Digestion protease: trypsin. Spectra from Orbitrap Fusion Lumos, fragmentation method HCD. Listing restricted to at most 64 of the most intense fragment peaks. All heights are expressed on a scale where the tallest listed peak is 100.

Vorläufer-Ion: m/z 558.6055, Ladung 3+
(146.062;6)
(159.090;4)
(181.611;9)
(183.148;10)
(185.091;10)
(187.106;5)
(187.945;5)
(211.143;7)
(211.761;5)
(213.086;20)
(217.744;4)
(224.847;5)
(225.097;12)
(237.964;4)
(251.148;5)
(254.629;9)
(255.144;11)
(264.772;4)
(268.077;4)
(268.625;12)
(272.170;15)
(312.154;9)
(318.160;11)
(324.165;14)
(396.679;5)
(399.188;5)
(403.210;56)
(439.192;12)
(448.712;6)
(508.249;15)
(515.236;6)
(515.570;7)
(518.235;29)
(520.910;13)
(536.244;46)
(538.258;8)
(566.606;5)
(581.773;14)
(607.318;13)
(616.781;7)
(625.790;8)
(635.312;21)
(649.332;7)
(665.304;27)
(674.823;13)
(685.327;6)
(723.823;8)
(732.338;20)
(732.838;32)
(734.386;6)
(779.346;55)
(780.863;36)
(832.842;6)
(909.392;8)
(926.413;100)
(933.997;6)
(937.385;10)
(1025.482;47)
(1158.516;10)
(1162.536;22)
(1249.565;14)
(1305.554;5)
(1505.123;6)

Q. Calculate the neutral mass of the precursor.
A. 1672.795 Da; that is (m/z − 1.00728) times 3.

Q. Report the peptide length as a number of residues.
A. 14 amino acid residues.

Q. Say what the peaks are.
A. y2 +PR 272.170, y3 +M 403.210, y4 +D 518.235, y5 +F 665.304, y6 +N 779.346, y7 +F 926.413, y8 +V 1025.482, y9 +H 1162.536, y9 2+ 581.773, y10 +S 1249.565, y11 2+ +V 674.823, y12 2+ +D 732.338, y13 2+ +P 780.863, y13 3+ 520.910, b2 +IP 211.143, b6 649.332, y2-NH3 255.144, y7-NH3 909.392, y10-NH3 2+ 616.781, y12-NH3 2+ 723.823, a2 183.148, int PD-CO 185.091, int VS 187.106, int PD 213.086, int SH 225.097, int PDV 312.154, int VSH 324.165, int PDVS 399.188, int DVSH 439.192, int VFNF 508.249, int PDVSH 536.244, int PDVSHV 635.312, y12 2+ 13C 732.838

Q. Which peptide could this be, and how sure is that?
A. IPDVSHVFNFDMPR - confident, 99%